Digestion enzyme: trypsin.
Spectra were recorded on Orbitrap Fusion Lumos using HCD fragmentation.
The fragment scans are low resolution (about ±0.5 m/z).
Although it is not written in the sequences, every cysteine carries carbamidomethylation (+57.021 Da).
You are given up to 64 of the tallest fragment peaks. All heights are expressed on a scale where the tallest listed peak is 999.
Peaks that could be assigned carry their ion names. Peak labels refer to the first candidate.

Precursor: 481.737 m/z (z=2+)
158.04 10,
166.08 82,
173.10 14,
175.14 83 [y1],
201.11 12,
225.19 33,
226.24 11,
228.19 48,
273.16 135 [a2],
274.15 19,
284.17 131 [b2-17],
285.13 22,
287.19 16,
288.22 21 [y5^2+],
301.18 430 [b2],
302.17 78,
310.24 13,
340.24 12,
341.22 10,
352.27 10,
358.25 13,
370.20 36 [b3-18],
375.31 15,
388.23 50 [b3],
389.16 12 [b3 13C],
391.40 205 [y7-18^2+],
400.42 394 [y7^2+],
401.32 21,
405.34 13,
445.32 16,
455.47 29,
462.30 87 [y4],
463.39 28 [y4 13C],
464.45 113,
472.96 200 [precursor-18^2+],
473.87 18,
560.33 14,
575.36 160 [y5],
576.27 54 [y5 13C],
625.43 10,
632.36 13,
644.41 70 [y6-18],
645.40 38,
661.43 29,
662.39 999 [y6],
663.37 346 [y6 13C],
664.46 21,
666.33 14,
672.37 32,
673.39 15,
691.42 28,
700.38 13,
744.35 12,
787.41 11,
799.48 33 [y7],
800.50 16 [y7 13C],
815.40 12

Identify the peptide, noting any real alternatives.
YHSLSAER
Chance of being right: 0.99

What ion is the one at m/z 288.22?
At m/z 288.22: y5^2+, corresponding to the last 5 residues (LSAER), charge 2+.

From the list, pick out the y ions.
y1, y4, y5, y6 and y7.

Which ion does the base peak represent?
m/z: 662.39 | Ion: y6 | Description: the last 6 residues (SLSAER), charge 1+

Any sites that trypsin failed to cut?
Missed cleavages: none.